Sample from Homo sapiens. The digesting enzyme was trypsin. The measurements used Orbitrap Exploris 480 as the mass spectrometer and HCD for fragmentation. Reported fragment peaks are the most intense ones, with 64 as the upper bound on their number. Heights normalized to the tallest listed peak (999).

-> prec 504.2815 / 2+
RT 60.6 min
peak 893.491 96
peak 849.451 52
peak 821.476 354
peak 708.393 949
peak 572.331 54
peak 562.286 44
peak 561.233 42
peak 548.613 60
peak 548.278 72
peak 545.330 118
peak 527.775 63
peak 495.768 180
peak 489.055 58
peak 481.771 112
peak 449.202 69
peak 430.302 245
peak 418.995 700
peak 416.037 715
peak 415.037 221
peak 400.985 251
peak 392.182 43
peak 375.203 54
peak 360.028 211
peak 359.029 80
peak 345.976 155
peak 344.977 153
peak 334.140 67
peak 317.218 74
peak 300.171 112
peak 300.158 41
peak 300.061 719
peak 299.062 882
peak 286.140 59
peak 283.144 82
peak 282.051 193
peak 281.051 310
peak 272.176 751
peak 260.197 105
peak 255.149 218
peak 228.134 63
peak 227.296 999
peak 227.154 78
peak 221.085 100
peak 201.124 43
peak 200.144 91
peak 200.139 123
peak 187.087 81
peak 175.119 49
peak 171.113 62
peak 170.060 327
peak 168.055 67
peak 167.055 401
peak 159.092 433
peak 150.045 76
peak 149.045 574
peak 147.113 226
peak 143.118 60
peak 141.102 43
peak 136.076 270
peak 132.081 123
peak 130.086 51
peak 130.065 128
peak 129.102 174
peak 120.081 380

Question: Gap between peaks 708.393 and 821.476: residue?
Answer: Subtraction gives 113.083, which matches the residue mass of leucine or isoleucine (L/I) (113.084).

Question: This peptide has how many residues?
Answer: Number of residues: 8.

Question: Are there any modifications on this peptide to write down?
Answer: None to report.

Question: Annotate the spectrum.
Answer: 147.113 (y1+), 260.197 (y2+), 317.218 (y3+), 430.302 (y4+), 545.330 (y5+), 708.393 (y6+), 821.476 (y7+), 300.171 (b2+), 129.102 (y1-H2O+), 130.086 (y1-NH3+), 272.176 (a2+), 495.768 (precursor-NH3++), 286.140 (internal DLG), 392.182 (internal IYD), 449.202 (internal YDLG), 136.076 (imm. Y), 159.092 (imm. W)

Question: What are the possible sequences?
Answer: WIYDLGIK 99%

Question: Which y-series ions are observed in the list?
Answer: y1, y2, y3, y4, y5, y6 and y7.

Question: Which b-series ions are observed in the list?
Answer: b2.

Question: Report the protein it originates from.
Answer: Carboxypeptidase B2 (CPB2, Q96IY4), residues 372 to 379.

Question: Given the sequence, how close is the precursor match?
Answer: The error is -0.3 ppm, given a calculated m/z of 504.2817.